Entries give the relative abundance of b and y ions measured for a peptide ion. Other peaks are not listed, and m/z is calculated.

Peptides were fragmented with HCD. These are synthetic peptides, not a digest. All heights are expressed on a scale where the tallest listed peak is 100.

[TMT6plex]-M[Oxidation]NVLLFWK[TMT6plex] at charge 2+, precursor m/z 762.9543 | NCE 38
[376.276, 90] (y1)
[377.206, 14] (b1)
[491.249, 16] (b2)
[562.355, 91] (y2)
[590.317, 19] (b3)
[703.401, 18] (b4)
[709.423, 100] (y3)
[816.485, 15] (b5)
[822.508, 56] (y4)
[935.592, 46] (y5)
[963.553, 8] (b6)
[1034.660, 9] (y6)
[1148.703, 16] (y7)

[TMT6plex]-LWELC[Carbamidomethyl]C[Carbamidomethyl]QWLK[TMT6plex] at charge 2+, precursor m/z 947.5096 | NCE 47
[343.254, 100] (b1)
[376.276, 48] (y1)
[489.360, 21] (y2)
[529.334, 31] (b2)
[658.376, 53] (b3)
[675.439, 8] (y3)
[771.460, 13] (b4)
[803.498, 1] (y4)
[931.491, 6] (b5)
[963.528, 1] (y5)
[1091.521, 2] (b6)
[1123.559, 1] (y6)
[1219.580, 2] (b7)

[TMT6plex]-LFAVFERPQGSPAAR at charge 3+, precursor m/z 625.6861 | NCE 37
[175.119, 91] (y1)
[207.627, 2] (y4(2+))
[246.156, 4] (y2)
[317.193, 1] (y3)
[343.254, 43] (b1)
[392.209, 27] (y8(2+))
[414.246, 16] (y4)
[470.260, 36] (y9(2+))
[490.323, 24] (b2)
[501.278, 6] (y5)
[534.781, 5] (y10(2+))
[546.824, 41] (b7(2+))
[558.299, 31] (y6)
[561.360, 55] (b3)
[595.350, 1] (b8(2+))
[608.315, 10] (y11(2+))
[657.849, 12] (y12(2+))
[659.379, 5] (b9(2+))
[660.428, 67] (b4)
[686.358, 12] (y7)
[687.890, 11] (b10(2+))
[693.368, 26] (y13(2+))
[731.406, 48] (b11(2+))
[766.902, 68] (y14(2+))
[779.933, 5] (b12(2+))
[783.411, 100] (y8)
[807.497, 21] (b5)
[815.451, 58] (b13(2+))
[850.970, 35] (b14(2+))
[936.539, 16] (b6)
[939.512, 1] (y9)
[1092.640, 1] (b7)

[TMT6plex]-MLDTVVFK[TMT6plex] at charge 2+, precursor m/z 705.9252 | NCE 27
[361.211, 30] (b1)
[376.276, 53] (y1)
[474.295, 29] (b2)
[523.344, 29] (y2)
[589.322, 100] (b3)
[622.413, 35] (y3)
[690.369, 19] (b4)
[721.481, 16] (y4)
[789.438, 31] (b5)
[822.529, 63] (y5)
[888.506, 29] (b6)
[937.556, 16] (y6)
[1050.640, 24] (y7)

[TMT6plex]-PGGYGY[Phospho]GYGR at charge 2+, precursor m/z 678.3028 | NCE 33
[175.119, 99] (y1)
[232.140, 65] (y2)
[384.244, 50] (b2)
[395.204, 17] (y3)
[441.266, 43] (b3)
[452.225, 23] (y4)
[604.329, 43] (b4)
[661.351, 39] (b5)
[695.255, 11] (y5)
[752.276, 40] (y6)
[904.380, 51] (b6)
[915.340, 25] (y7)
[961.402, 69] (b7)
[972.361, 43] (y8)
[1029.383, 37] (y9)
[1124.465, 78] (b8)
[1181.487, 100] (b9)

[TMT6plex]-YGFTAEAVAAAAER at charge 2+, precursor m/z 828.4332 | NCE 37
[175.119, 100] (y1)
[304.162, 8] (y2)
[375.199, 10] (y3)
[393.234, 56] (b1)
[446.236, 11] (y4)
[450.255, 39] (b2)
[517.273, 10] (y5)
[588.310, 14] (y6)
[597.323, 27] (b3)
[687.378, 8] (y7)
[698.371, 20] (b4)
[758.416, 30] (y8)
[769.408, 16] (b5)
[887.458, 11] (y9)
[898.451, 31] (b6)
[958.495, 15] (y10)
[969.488, 39] (b7)
[1059.543, 20] (y11)
[1068.556, 16] (b8)
[1139.593, 11] (b9)
[1206.611, 7] (y12)
[1210.631, 6] (b10)
[1263.633, 28] (y13)
[1281.668, 3] (b11)
[1352.705, 2] (b12)
[1481.747, 3] (b13)

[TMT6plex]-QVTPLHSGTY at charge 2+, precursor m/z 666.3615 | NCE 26
[182.081, 2] (y1)
[283.129, 3] (y2)
[358.229, 6] (b1)
[427.182, 5] (y4)
[453.274, 60] (b6(2+))
[457.297, 6] (b2)
[496.790, 52] (b7(2+))
[525.301, 31] (b8(2+))
[558.345, 28] (b3)
[564.241, 26] (y5)
[575.825, 63] (b9(2+))
[655.398, 2] (b4)
[768.482, 100] (b5)
[774.378, 14] (y7)
[875.426, 4] (y8)
[905.541, 30] (b6)
[974.494, 3] (y9)
[992.573, 2] (b7)

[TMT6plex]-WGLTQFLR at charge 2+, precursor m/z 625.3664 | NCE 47
[175.119, 100] (y1)
[288.203, 10] (y2)
[416.250, 21] (b1)
[435.271, 9] (y3)
[473.271, 44] (b2)
[563.330, 5] (y4)
[586.355, 44] (b3)
[664.378, 7] (y5)
[687.403, 26] (b4)
[777.462, 4] (y6)
[815.461, 21] (b5)
[834.483, 12] (y7)
[962.530, 4] (b6)
[1075.614, 4] (b7)

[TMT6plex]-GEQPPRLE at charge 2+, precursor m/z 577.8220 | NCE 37
[148.060, 6] (y1)
[261.145, 11] (y2)
[287.192, 6] (b1)
[416.234, 44] (b2)
[417.246, 11] (y3)
[447.753, 61] (b6(2+))
[504.295, 11] (b7(2+))
[514.298, 11] (y4)
[544.293, 100] (b3)
[611.351, 33] (y5)
[739.410, 22] (y6)
[868.452, 6] (y7)

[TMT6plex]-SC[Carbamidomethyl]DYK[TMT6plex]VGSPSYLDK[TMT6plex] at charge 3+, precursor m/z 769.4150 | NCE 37
[317.202, 13] (b1)
[376.276, 100] (y1)
[476.271, 4] (y6(2+))
[477.233, 7] (b2)
[491.303, 26] (y2)
[556.794, 35] (b5(2+))
[592.260, 67] (b3)
[604.387, 22] (y3)
[606.328, 22] (b6(2+))
[634.839, 26] (b7(2+))
[678.355, 31] (b8(2+))
[755.323, 11] (b4)
[767.450, 15] (y4)
[770.398, 17] (b10(2+))
[776.461, 4] (y10(2+))
[851.929, 9] (b11(2+))
[854.482, 9] (y5)
[857.993, 27] (y11(2+))
[908.471, 8] (b12(2+))
[951.535, 46] (y6)
[965.985, 25] (b13(2+))
[995.521, 7] (y13(2+))
[1038.567, 13] (y7)
[1095.588, 33] (y8)
[1112.581, 9] (b5)
[1194.657, 17] (y9)
[1211.649, 4] (b6)
[1268.671, 5] (b7)
[1355.703, 6] (b8)

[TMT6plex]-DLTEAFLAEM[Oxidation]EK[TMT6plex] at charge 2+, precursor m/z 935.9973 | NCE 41
[345.197, 100] (b1)
[376.276, 38] (y1)
[458.281, 37] (b2)
[505.318, 18] (y2)
[559.329, 32] (b3)
[652.354, 1] (y3)
[688.371, 82] (b4)
[759.409, 83] (b5)
[852.433, 1] (y5)
[906.477, 58] (b6)
[1019.561, 25] (b7)
[1090.598, 14] (b8)
[1219.641, 6] (b9)

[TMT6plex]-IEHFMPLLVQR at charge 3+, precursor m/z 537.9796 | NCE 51
[175.119, 18] (y1)
[303.178, 4] (y2)
[305.182, 11] (b3(2+))
[343.254, 34] (b1)
[402.246, 5] (y3)
[472.297, 100] (b2)
[515.330, 8] (y4)
[609.356, 24] (b3)
[628.414, 6] (y5)
[725.467, 11] (y6)
[756.424, 1] (b4)
[856.507, 1] (y7)

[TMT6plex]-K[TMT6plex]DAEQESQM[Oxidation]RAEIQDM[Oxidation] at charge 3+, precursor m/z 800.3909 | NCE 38
[166.053, 21] (y1)
[281.080, 22] (y2)
[294.218, 5] (b1(2+))
[351.731, 100] (b2(2+))
[387.250, 12] (b3(2+))
[409.139, 4] (y3)
[451.771, 38] (b4(2+))
[515.800, 30] (b5(2+))
[522.223, 2] (y4)
[580.322, 32] (b6(2+))
[587.428, 4] (b1)
[623.838, 15] (b7(2+))
[687.867, 15] (b8(2+))
[702.455, 10] (b2)
[761.385, 2] (b9(2+))
[878.404, 2] (y7)
[902.535, 6] (b4)
[939.475, 7] (b12(2+))
[996.017, 3] (b13(2+))
[1030.593, 2] (b5)
[1060.046, 2] (b14(2+))
[1117.560, 1] (b15(2+))
[1246.668, 1] (b7)
[1374.727, 1] (b8)